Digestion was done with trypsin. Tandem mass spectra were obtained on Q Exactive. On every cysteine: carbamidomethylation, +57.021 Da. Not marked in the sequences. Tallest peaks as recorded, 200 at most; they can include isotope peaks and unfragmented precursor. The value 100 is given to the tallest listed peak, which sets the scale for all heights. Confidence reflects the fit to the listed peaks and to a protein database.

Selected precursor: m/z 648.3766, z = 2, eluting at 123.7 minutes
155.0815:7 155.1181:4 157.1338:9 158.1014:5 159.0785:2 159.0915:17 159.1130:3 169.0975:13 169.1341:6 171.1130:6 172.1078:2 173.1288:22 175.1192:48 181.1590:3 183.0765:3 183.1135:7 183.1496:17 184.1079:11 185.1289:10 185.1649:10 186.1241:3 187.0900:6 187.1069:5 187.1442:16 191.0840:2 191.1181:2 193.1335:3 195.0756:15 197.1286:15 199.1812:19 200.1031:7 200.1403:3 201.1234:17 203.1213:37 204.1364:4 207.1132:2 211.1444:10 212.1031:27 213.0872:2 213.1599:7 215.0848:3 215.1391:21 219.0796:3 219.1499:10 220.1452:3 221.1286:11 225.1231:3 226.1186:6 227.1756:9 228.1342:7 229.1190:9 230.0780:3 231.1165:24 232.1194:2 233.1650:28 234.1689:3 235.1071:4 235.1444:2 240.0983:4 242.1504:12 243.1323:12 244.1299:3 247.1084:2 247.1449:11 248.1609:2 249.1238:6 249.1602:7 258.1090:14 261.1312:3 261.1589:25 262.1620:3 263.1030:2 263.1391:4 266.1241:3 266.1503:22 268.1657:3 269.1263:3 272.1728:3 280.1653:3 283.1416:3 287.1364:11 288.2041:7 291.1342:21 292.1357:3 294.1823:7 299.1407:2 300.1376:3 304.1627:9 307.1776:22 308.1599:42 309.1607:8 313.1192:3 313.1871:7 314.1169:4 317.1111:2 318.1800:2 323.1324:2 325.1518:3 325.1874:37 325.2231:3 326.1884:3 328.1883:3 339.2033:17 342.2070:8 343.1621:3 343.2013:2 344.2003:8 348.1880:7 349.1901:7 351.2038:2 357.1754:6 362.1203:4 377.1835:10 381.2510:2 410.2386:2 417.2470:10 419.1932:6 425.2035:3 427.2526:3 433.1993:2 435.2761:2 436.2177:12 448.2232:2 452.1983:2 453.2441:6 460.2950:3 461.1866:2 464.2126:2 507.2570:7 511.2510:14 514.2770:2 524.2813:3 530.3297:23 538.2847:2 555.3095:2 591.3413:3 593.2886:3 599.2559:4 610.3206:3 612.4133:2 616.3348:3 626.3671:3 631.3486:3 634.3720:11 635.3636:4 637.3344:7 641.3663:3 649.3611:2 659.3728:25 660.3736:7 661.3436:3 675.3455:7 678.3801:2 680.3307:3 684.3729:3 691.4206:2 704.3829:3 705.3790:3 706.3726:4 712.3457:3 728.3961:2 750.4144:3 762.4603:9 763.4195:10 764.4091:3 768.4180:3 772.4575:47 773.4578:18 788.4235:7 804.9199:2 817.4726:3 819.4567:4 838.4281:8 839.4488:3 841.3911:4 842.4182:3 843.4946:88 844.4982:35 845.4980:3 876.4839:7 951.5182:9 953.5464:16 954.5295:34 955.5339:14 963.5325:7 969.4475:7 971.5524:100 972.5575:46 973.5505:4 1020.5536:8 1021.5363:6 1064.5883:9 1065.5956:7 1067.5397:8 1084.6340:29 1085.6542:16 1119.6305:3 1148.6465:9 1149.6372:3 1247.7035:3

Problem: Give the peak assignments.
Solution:
- 175.12: y1
- 304.16: y2
- 417.25: y3
- 530.33: y4
- 659.37: y5
- 772.46: y6
- 843.49: y7
- 971.55: y8
- 1084.63: y9
- 212.10: b2
- 325.19: b3
- 453.24: b4
- 524.28: b5
- 287.14: y2-NH3
- 641.37: y5-H2O
- 953.55: y8-H2O
- 954.53: y8-NH3
- 195.08: b2-NH3
- 307.18: b3-H2O
- 308.16: b3-NH3
- 436.22: b4-NH3
- 507.26: b5-NH3
- 184.11: a2
- 157.13: AL-CO internal
- 172.11: QA-CO internal
- 183.15: PL-CO internal
- 185.13: AL internal
- 199.18: LI-CO internal
- 200.10: QA internal
- 211.14: PL internal
- 215.14: LE-CO internal
- 225.12: LE-H2O internal
- 227.18: LI internal
- 242.15: LQ internal
- 243.13: LE internal
- 313.19: LQA internal
- 339.20: PLQ internal
- 410.24: PLQA internal
- 427.25: ALEL internal
- 309.16: b3-NH3 iso1
- 326.19: b3 iso1
- 660.37: y5 iso1
- 773.46: y6 iso1
- 844.50: y7 iso1
- 845.50: y7 iso2
- 955.53: y8-NH3 iso1
- 972.56: y8 iso1

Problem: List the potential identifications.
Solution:
* NPLQALELIER (prob. 99%)

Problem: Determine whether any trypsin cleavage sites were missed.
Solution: The peptide contains none.

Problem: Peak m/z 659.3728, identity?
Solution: Peak at m/z 659.3728, assigned y5: the last 5 residues (ELIER), charge 1+.

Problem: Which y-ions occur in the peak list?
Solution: y1, y2, y3, y4, y5, y6, y7, y8 and y9.

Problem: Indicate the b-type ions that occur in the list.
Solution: b2, b3, b4 and b5.